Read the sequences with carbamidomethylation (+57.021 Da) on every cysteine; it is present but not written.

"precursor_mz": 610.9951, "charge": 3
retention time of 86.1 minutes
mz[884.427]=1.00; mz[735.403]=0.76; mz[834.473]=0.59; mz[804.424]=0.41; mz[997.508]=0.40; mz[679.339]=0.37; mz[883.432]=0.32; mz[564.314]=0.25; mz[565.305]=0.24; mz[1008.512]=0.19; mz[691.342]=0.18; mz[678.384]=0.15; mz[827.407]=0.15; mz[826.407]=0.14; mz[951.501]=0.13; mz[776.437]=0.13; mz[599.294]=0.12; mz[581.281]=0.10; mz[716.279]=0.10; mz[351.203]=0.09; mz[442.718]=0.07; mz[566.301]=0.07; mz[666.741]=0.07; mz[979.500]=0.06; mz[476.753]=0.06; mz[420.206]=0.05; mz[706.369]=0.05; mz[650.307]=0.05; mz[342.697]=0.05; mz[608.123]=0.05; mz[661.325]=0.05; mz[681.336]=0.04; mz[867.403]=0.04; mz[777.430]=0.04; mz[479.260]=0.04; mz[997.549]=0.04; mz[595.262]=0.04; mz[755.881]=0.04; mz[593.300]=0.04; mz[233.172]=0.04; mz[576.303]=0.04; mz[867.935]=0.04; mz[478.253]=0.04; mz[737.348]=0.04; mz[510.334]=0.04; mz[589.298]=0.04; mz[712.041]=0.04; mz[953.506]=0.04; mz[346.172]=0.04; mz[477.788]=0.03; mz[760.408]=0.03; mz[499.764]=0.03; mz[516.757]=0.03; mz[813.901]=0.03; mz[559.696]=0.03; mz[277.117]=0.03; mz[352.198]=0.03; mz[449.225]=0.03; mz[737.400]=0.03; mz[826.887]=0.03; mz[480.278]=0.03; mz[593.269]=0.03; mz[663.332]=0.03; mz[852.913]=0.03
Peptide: no reliable match
Observed mass: 1829.963 Da

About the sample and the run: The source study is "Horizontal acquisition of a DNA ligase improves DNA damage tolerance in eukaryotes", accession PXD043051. Sample: Adineta vaga. The sample: material: whole animal soluble protein extract. Digestion: trypsin. MS/MS acquired on timsTOF Pro.